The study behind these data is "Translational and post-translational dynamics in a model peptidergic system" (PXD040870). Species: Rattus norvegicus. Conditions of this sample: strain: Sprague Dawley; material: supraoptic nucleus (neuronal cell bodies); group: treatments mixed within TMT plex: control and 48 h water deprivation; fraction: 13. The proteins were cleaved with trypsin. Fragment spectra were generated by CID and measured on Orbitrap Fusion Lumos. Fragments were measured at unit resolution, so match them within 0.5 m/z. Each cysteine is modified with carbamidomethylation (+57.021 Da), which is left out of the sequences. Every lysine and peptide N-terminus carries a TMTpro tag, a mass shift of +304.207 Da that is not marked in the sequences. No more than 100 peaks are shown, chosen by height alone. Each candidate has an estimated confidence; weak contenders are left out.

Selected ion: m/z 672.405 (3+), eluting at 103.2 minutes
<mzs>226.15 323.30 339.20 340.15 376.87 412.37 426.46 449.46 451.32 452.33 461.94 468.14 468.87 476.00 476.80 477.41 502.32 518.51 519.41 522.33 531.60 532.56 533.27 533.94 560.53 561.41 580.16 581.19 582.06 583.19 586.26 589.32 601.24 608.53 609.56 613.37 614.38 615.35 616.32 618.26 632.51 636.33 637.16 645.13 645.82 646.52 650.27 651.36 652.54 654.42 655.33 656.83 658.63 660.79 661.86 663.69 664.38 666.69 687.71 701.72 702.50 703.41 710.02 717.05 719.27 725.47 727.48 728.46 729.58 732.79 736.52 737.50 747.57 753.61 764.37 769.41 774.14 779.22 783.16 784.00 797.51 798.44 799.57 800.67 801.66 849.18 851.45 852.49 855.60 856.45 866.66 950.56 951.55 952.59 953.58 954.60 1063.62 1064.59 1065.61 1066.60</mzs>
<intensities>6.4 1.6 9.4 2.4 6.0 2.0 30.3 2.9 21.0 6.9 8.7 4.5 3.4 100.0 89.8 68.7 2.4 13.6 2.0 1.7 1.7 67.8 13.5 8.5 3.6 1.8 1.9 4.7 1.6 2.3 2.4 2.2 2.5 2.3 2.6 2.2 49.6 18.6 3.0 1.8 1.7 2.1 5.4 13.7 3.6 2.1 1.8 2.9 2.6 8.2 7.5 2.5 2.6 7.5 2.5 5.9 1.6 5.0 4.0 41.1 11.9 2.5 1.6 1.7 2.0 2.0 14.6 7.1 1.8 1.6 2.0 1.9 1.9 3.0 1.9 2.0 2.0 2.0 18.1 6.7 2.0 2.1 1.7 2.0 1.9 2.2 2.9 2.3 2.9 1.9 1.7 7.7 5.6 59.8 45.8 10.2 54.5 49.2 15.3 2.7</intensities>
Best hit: HFYVVIPQIYK
P(correct): 0.99
Theoretical neutral mass: 2014.1901 Da
Intensity explained: 55%
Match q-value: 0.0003
Taxon: Rattus norvegicus
Order not shown by the fragments: H1-F2, Y3-V4
Marked peaks:
| m/z | ion |
|---|---|
| 426.46 | b4²⁺ |
| 451.32 | y1 |
| 452.33 | y1 M+1 |
| 476.00 | b5²⁺ |
| 532.56 | b6²⁺ |
| 533.27 | y6²⁺ |
| 589.32 | b2 |
| 614.38 | y2 |
| 615.35 | y2 M+1 |
| 645.13 | b8²⁺ |
| 701.72 | b9²⁺ |
| 727.48 | y3 |
| 728.46 | y3 M+1 |
| 783.16 | b10²⁺ |
| 851.45 | b4 |
| 855.60 | y4 |
| 856.45 | y4 M+1 |
| 950.56 | b5 |
| 951.55 | b5 M+1 |
| 952.59 | y5 |
| 953.58 | y5 M+1 |
| 1063.62 | b6 |